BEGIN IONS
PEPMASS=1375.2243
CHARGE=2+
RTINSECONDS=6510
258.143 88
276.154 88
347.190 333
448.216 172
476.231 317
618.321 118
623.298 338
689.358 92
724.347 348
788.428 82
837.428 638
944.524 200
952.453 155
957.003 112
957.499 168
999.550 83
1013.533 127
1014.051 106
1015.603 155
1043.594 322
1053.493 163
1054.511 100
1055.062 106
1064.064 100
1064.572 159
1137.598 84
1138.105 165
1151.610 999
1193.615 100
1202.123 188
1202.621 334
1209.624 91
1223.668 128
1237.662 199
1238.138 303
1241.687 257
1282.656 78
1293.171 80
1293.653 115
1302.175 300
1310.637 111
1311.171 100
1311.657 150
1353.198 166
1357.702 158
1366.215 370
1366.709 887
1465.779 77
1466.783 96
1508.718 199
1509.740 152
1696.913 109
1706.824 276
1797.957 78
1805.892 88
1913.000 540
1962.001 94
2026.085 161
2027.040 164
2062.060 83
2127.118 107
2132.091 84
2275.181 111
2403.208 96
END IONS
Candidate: GKFDGLAVRVPTPTGSLTDLTFQ(deam)AEK [high]
PTMs: deamidation on Q23
Elemental formula: C123H197N31O40
Calculated monoisotopic mass: 2748.4334 Da
Error: +0.2 ppm
Share of listed intensity explained: 83%
Cleavages seen: 18 of 25
Fragment ions: 276.154 is y2 +EK | 347.190 is y3 +A | 476.231 is y4 +Q(deam) | 623.298 is y5 +F | 724.347 is y6 +T | 837.428 is y7 +L | 952.453 is y8 +D | 1053.493 is y9 +T | 1310.637 is y12 +GSL | 1508.718 is y14 +PT | 1706.824 is y16 +PT | 1805.892 is y17 +V | 1962.001 is y18 +R | 2132.091 is y20 +AV | 1151.610 is y22^2+ +GL | 1282.656 is y24^2+ +FD | 448.216 is b4 | 618.321 is b6 +GL | 689.358 is b7 +A | 788.428 is b8 +V | 944.524 is b9 +R | 1043.594 is b10 +V | 1241.687 is b12 +PT | 1696.913 is b17 | 1797.957 is b18 +T | 1913.000 is b19 +D | 957.003 is b19^2+ | 2026.085 is b20 +L | 1013.533 is b20^2+ | 2127.118 is b21 +T | 1064.064 is b21^2+ | 1137.598 is b22^2+ +F | 2403.208 is b23 +Q(deam) | 1202.123 is b23^2+ | 1302.175 is b25^2+ +AE | 258.143 is y2-H2O | 1223.668 is b12-H2O | 1055.062 is b21-H2O^2+ | 1193.615 is b23-NH3^2+ | 1293.171 is b25-H2O^2+ | 1293.653 is b25-NH3^2+ | 1015.603 is a10 | 1366.215 is precursor-H2O^2+ | 1366.709 is precursor-NH3^2+ | 957.499 is b19^2+ 13C | 1064.572 is b21^2+ 13C | 1138.105 is b22^2+ 13C | 1202.621 is b23^2+ 13C

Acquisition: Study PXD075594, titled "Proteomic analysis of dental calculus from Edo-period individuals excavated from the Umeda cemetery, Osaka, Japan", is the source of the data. Experimental condition: organism: Homo sapiens; material: dental calculus (archaeological). Protein digestion was performed with trypsin. Instrument: Q Exactive Plus; fragmentation: HCD.